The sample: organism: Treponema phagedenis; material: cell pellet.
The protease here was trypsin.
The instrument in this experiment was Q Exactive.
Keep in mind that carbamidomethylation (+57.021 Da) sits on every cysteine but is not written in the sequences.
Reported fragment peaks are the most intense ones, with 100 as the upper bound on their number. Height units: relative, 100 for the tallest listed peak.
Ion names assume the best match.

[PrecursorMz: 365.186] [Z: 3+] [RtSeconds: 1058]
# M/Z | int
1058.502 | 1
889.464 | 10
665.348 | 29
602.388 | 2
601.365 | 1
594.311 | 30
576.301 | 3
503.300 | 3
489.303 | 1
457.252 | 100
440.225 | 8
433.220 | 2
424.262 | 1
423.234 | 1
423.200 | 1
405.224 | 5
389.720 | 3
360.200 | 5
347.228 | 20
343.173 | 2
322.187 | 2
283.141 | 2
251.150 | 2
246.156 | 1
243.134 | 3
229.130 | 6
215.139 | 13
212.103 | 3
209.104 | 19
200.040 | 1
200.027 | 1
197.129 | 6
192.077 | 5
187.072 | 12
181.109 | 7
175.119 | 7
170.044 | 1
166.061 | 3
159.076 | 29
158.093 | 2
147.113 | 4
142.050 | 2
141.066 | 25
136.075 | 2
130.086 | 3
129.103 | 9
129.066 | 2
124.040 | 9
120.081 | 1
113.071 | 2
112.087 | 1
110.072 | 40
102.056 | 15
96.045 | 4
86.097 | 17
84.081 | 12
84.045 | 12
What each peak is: 175.119 is y1 +R, 246.156 is y2 +A, 360.200 is y3 +N, 457.252 is y4 +P, 229.130 is y4 2+, 594.311 is y5 +H, 665.348 is y6 +A, 389.720 is y7 2+ +I, 187.072 is b2 +GE, 158.093 is y1-NH3, 343.173 is y3-NH3, 440.225 is y4-NH3, 889.464 is y8-H2O, 159.076 is a2, 181.109 is internal AH-CO, 209.104 is internal AH, 212.103 is internal PN, 215.139 is internal EI-CO, 243.134 is internal EI, 283.141 is internal PNA, 322.187 is internal IAH, 84.045 is imm E-H2O, 86.097 is imm L/I, 102.056 is imm E, 110.072 is imm H, 112.087 is imm R-NH3
Rank 1: GEEIAHPNAR, firm
Modifications: none | Explained intensity: 74% | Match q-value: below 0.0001 | Protein match: Phosphoenolpyruvate carboxykinase [GTP] (pckG, A0A0B7H049) | Location: 378-387 | Neutral mass: 1092.536 Da | Residues whose order the peaks leave open: G1-E2